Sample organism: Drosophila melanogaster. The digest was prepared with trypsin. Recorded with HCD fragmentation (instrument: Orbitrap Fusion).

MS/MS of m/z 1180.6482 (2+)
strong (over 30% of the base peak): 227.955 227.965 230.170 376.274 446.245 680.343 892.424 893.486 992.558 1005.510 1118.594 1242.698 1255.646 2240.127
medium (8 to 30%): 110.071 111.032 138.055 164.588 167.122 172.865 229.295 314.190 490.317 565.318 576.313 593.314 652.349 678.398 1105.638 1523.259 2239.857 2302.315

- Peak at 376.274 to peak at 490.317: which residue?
  The gap is 114.043, which matches asparagine (N), residue mass 114.043.

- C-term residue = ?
  It is lysine (K).

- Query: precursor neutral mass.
  2359.282 Da, where the mass equals 2 times (m/z − 1.00728).

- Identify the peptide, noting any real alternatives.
  (+229.16)-DTFSPDLLHLVSQSTNK(+229.16)
Confidence: 99%

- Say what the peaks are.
  b6 = 892.42, b8 = 1118.59, cleaved tag = 230.17, y6 = 893.49, y7 = 992.56, b4 = 680.34, b7 = 1005.51, b9 = 1255.65, y1 = 376.27, y9 = 1242.70, b2 = 446.25, y2 = 490.32, b3 = 593.31, y4 = 678.40, a3 = 565.32, internal PDLLH = 576.31, immonium H = 110.07, y8 = 1105.64, a4 = 652.35

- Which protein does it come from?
  Myosin-VIIa (ck, Q9V3Z6), residues 565 to 581.

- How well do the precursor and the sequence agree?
  The computed m/z is 1180.6467; the error is therefore +1.2 ppm.

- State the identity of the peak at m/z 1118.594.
  Ion b8 is the peak at m/z 1118.594: the first 8 residues (DTFSPDLL), charge 1+.

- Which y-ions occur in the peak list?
  y1, y2, y4, y6, y7, y8 and y9.